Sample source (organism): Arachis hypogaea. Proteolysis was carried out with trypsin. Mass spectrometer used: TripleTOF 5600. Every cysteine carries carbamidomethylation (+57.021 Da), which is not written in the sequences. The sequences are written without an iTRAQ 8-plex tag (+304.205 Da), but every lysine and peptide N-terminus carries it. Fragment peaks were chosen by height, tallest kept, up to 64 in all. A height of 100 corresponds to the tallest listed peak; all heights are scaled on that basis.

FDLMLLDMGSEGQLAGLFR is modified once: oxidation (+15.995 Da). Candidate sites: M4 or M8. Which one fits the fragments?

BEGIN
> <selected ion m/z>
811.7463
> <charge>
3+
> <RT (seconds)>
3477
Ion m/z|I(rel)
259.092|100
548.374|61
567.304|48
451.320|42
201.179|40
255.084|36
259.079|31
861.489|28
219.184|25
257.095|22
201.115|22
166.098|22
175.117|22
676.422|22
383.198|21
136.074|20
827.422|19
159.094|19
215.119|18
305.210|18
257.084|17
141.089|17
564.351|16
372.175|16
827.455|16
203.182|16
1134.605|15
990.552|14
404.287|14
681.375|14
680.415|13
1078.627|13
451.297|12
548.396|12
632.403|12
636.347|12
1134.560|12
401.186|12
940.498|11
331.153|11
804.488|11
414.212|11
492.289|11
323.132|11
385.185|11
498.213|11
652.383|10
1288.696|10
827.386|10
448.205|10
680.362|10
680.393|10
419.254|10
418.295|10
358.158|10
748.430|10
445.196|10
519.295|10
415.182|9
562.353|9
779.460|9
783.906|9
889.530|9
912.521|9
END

b4 at 827.422 and b5 at 940.498: consistent with M4, not with M8. M4 is the site: FDLM[Oxidation]LLDMGSEGQLAGLFR.

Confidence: confident
Ion assignments:
175.12  y1
305.21  intact tag
492.29  y4
567.30  b2
652.38  a3
676.42  y6
680.39  b3
804.49  y7
827.42  b4
861.49  y8
940.50  b5
990.55  y9
1134.61  y11